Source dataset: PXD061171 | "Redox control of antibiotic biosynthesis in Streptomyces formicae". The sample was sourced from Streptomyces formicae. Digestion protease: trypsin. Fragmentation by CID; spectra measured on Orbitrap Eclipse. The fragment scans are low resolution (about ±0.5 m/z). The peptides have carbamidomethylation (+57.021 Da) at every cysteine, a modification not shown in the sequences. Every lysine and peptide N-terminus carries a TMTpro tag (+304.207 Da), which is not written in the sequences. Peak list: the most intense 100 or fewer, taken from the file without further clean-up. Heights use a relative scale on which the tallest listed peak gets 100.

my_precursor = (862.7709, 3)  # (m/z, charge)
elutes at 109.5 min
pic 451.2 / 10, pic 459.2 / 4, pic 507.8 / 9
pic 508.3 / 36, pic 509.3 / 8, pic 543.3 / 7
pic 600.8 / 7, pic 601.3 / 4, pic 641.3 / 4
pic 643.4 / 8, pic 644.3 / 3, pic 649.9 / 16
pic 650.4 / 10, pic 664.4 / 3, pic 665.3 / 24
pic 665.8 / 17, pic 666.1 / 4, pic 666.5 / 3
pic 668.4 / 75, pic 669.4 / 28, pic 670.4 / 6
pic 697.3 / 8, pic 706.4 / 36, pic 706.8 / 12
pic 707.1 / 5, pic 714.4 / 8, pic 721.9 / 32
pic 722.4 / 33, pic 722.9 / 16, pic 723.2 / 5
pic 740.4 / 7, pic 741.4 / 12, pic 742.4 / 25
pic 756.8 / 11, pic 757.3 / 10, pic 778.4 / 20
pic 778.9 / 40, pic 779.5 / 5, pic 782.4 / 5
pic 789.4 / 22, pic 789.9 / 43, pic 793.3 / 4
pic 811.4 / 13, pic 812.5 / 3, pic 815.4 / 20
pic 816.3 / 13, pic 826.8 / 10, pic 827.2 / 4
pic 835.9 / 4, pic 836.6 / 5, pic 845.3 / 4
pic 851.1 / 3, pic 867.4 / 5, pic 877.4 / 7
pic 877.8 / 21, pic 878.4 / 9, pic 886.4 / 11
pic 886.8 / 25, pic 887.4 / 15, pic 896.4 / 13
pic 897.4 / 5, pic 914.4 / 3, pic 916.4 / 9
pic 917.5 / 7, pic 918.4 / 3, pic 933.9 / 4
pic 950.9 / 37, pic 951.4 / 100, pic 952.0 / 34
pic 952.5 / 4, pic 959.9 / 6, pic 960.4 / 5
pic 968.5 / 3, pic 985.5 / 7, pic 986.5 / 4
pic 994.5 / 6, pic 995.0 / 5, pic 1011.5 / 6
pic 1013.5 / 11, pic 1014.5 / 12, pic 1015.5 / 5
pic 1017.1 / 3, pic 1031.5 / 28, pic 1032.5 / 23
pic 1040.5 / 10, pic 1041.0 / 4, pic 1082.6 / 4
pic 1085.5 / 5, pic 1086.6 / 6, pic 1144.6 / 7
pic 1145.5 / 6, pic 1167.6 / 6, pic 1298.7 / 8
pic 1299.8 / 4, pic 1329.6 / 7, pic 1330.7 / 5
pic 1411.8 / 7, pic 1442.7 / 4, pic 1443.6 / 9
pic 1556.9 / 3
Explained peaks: 451.2 [y1] | 508.3 [y2] | 668.4 [y3] | 815.4 [y4] | 916.4 [y5] | 1031.5 [y6] | 1144.6 [y7] | 867.4 [b5] | 1014.5 [b6] | 1085.5 [b7] | 600.8 [b8²⁺] | 1329.6 [b9] | 665.3 [b9²⁺] | 1442.7 [b10] | 721.9 [b10²⁺] | 835.9 [b12²⁺] | 886.8 [b13²⁺] | 959.9 [b14²⁺] | 1040.5 [b15²⁺] | 650.4 [y3-H2O] | 1013.5 [y6-H2O] | 742.4 [y10-H2O²⁺] | 950.9 [b14-H2O²⁺] | 509.3 [y2 13C] | 669.4 [y3 13C] | 816.3 [y4 13C] | 1015.5 [b6 13C] | 1032.5 [y6 13C] | 1145.5 [y7 13C] | 1330.7 [b9 13C]
Interpretation: AYAEQFADELIDTFCGK (confidence 0.99)
Mods: only the fixed ones
Error: -2.3 ppm
Share of listed intensity explained: 39%
Bond coverage: 12 of 16
From protein: Putative cytochrome P450 (KY5_3595, A0A291QAW5)